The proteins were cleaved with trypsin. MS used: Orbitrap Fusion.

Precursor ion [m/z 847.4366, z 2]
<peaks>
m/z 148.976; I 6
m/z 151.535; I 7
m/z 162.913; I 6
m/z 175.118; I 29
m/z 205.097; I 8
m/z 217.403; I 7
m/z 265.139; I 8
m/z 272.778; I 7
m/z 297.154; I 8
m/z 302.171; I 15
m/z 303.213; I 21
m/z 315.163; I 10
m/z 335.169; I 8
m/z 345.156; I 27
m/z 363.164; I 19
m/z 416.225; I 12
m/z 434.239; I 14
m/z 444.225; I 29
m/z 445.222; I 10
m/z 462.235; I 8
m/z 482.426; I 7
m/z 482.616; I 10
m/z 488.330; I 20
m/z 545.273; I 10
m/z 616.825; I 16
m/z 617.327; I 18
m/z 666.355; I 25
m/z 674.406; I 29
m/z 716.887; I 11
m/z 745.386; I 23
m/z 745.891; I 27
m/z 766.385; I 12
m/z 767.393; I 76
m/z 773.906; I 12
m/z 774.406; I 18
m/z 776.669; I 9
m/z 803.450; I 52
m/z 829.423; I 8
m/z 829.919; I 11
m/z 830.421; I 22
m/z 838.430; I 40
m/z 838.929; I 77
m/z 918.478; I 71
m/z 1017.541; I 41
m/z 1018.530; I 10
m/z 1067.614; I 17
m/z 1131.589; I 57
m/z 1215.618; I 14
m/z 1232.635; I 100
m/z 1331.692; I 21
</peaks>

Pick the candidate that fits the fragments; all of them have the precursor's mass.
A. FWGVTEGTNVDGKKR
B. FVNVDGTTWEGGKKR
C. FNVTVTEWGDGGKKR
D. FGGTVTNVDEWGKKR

D = FGGTVTNVDEWGKKR. Totals of matched b and y ions: 4 for A, 5 for B, 8 for C and 18 for D.

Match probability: 0.99
Annotation:
  175.12 y1
  205.10 b2
  297.15 int. VTN-H2O
  302.17 int. TVT
  303.21 y2
  315.16 int. VTN
  335.17 a4
  345.16 b4-H2O
  363.16 b4
  434.24 a5
  444.23 b5-H2O
  462.24 b5
  488.33 y4
  545.27 b6-H2O
  616.83 y10²⁺
  617.33 y10²⁺ M+1
  666.36 y11²⁺
  674.41 y5
  716.89 y12²⁺
  745.39 y13²⁺
  745.89 y13²⁺ M+1
  773.91 y14²⁺
  774.41 y14²⁺ M+1
  803.45 y6
  838.43 prec-H2O²⁺
  838.93 prec-NH3²⁺
  918.48 y7
  1017.54 y8
  1131.59 y9
  1215.62 y10-NH3
  1232.64 y10
  1331.69 y11